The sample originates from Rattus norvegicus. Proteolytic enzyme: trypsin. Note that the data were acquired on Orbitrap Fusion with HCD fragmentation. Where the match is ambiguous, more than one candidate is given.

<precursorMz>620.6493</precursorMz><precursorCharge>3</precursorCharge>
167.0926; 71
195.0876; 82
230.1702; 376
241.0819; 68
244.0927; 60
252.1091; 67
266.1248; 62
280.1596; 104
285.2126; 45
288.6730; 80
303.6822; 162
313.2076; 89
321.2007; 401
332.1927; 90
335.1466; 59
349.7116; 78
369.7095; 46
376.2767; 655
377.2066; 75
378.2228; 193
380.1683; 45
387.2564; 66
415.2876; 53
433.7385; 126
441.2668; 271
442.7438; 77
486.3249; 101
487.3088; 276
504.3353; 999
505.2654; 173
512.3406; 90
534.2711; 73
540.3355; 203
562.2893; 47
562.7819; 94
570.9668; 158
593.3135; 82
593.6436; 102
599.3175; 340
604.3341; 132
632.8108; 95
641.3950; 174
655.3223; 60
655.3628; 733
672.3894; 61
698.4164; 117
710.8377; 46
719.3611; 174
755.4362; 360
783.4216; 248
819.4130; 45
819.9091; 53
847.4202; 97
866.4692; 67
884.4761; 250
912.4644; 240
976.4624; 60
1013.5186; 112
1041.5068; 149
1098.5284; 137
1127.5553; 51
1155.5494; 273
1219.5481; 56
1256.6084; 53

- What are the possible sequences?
  - (tmt)-M(ox)QVDQEEGGHQK(tmt) (99%)

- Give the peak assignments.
  167.0926 (internal GH-CO), 195.0876 (internal GH), 230.1702 (cleaved tag), 244.0927 (internal DQ), 252.1091 (internal GGH), 266.1248 (internal HQ), 321.2007 (y3 2+), 349.7116 (y4 2+), 369.7095 (y5-NH3 2+), 376.2767 (y1), 377.2066 (b1), 378.2228 (y5 2+), 380.1683 (internal GGHQ), 433.7385 (y6-H2O 2+), 441.2668 (b2-CH4SO), 442.7438 (y6 2+), 486.3249 (y2-H2O), 487.3088 (y2-NH3), 504.3353 (y2), 505.2654 (b2), 540.3355 (b3-CH4SO), 562.2893 (y8-H2O 2+), 562.7819 (y8-NH3 2+), 599.3175 (parent-CH4SO 3+), 604.3341 (b3), 641.3950 (y3), 655.3628 (b4-CH4SO), 698.4164 (y4), 719.3611 (b4), 755.4362 (y5), 783.4216 (b5-CH4SO), 847.4202 (b5), 866.4692 (y6-H2O), 884.4761 (y6), 912.4644 (b6-CH4SO), 976.4624 (b6), 1013.5186 (y7), 1041.5068 (b7-CH4SO), 1098.5284 (b8-CH4SO), 1155.5494 (b9-CH4SO), 1219.5481 (b9), 1256.6084 (y9)

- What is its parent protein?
  Heat shock 70 kDa protein 4L (Hspa4l, F7F2F3), residues 707 to 718.

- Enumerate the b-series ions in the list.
  b1, b2, b3, b4, b5, b6 and b9.

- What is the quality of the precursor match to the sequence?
  The calculated m/z is 620.6489, so the error is +0.6 ppm.

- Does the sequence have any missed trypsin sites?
  None present.